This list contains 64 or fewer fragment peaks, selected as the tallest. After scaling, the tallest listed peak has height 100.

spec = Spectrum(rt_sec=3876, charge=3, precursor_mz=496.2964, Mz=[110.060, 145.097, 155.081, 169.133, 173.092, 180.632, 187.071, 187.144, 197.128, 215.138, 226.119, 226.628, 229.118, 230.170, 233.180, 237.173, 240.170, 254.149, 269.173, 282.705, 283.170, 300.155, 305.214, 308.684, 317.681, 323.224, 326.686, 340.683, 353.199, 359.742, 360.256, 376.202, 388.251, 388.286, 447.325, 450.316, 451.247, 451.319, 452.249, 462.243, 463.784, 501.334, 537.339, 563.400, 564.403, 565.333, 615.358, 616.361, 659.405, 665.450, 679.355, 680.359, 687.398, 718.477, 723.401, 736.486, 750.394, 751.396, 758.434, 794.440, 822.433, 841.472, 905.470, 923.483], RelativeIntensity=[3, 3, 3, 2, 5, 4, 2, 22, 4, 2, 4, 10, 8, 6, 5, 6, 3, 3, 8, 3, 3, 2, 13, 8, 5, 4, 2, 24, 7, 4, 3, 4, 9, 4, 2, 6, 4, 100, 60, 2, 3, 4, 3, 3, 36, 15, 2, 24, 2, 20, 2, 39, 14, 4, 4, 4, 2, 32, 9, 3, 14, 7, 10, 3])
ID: (tmtpro)-M(ox)IDAATLK(tmtpro)
How sure: confident, 99%
Alternative assignments: none
Modified residues: a TMTpro tag on the N-terminus, oxidation on M1 and a TMTpro tag on K8
Formula: C53[13C]14H117N11[15N]4O19S
Calculated mass: 1485.8722 Da
Precursor error: -3.2 ppm
Backbone bonds with an ion: 7 of 7
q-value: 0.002
Observed mass: 1485.867 Da
Cleavage: one end was not made by the enzyme
Explained peaks: int. AT-CO (145.10), int. AT-H2O (155.08), int. AT (173.09), int. DA (187.07), int. TL-CO (187.14), int. TL-H2O (197.13), int. TL (215.14), int. ID (229.12), y2++ (282.71), int. IDA (300.16), cleaved tag (305.21), y4-H2O++ (359.74), y1 (451.32), b1 (452.25), b2-CH4SO (501.33), a2 (537.34), y2 (564.40), b2 (565.33), b3-CH4SO (616.36), y3 (665.45), b3 (680.36), b4-CH4SO (687.40), y4-H2O (718.48), a4 (723.40), y4 (736.49), b4 (751.40), b5-CH4SO (758.43), a5 (794.44), b5 (822.43), b6-H2O (905.47), b6 (923.48)

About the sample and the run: The sample originates from Homo sapiens. Peptides were generated by digestion with trypsin. The fragmentation method was HCD, and the measurements were made on Orbitrap Exploris 480.